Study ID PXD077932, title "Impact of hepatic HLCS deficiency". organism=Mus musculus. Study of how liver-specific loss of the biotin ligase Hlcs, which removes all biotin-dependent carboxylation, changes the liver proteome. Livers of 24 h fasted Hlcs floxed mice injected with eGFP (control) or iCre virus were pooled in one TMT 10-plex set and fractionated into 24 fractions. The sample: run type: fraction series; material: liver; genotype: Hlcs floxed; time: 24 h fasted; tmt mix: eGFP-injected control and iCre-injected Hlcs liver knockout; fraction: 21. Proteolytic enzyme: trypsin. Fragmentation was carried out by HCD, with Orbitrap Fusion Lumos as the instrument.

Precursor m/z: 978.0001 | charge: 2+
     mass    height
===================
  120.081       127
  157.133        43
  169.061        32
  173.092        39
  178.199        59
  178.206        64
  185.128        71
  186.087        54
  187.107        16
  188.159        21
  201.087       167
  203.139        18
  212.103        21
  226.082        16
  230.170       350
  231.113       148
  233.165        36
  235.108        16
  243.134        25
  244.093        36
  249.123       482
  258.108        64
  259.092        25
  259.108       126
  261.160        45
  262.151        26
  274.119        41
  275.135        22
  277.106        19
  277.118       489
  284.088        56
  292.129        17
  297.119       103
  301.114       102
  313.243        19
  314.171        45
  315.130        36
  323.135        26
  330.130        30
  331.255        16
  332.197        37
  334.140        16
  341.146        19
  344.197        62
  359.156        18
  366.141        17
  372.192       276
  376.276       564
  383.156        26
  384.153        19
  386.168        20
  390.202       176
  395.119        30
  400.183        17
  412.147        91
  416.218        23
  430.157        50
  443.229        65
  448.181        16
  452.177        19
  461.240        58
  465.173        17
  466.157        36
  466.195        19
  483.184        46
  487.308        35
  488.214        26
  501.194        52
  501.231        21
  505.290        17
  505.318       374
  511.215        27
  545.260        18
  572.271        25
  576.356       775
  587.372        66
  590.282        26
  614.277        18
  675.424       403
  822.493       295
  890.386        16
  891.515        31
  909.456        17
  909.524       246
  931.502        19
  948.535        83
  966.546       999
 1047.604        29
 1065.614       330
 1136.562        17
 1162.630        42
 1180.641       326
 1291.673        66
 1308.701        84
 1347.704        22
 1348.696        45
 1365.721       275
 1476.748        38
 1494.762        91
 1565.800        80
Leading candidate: EFLAEGQDVGSFVAEK(+229.16) - 99%
Modifications: a TMT 6/10/11-plex tag on K16
Molecular formula: C85[13C]4H136N19[15N]O29
Theoretical neutral mass: 1953.9887 Da
Source protein: Eukaryotic translation initiation factor 4 gamma 1 (Eif4g1, Q6NZJ6)
Species: Mus musculus
Residues the ladder does not order: E1-F2
Assignments: 376.276 -> y(1) | 505.318 -> y(2) | 576.356 -> y(3) | 675.424 -> y(4) | 822.493 -> y(5) | 909.524 -> y(6) | 966.546 -> y(7) | 1065.614 -> y(8) | 1180.641 -> y(9) | 1308.701 -> y(10) | 1365.721 -> y(11) | 1494.762 -> y(12) | 1565.800 -> y(13) | 277.118 -> b(2) | 390.202 -> b(3) | 461.240 -> b(4) | 590.282 -> b(5) | 890.386 -> b(8) | 487.308 -> y(2)-H2O | 891.515 -> y(6)-H2O | 948.535 -> y(7)-H2O | 1047.604 -> y(8)-H2O | 1162.630 -> y(9)-H2O | 1291.673 -> y(10)-NH3 | 1347.704 -> y(11)-H2O | 1348.696 -> y(11)-NH3 | 1476.748 -> y(12)-H2O | 259.108 -> b(2)-H2O | 372.192 -> b(3)-H2O | 443.229 -> b(4)-H2O | 572.271 -> b(5)-H2O | 249.123 -> a(2) | 157.133 -> int. LA-CO | 173.092 -> int. AE-CO | 185.128 -> int. LA | 186.087 -> int. GQ | 201.087 -> int. AE | 233.165 -> int. FL-CO | 235.108 -> int. SF | 244.093 -> int. QD | 258.108 -> int. AEG | 261.160 -> int. FL | 274.119 -> int. GSF-H2O | 292.129 -> int. GSF | 297.119 -> int. EGQ-H2O | 301.114 -> int. GQD | 314.171 -> int. LAE | 315.130 -> int. EGQ | 332.197 -> int. FLA | 359.156 -> int. DVGS | 386.168 -> int. AEGQ | 400.183 -> int. GQDV | 430.157 -> int. EGQD | 120.081 -> imm. F | 230.170 -> intact tag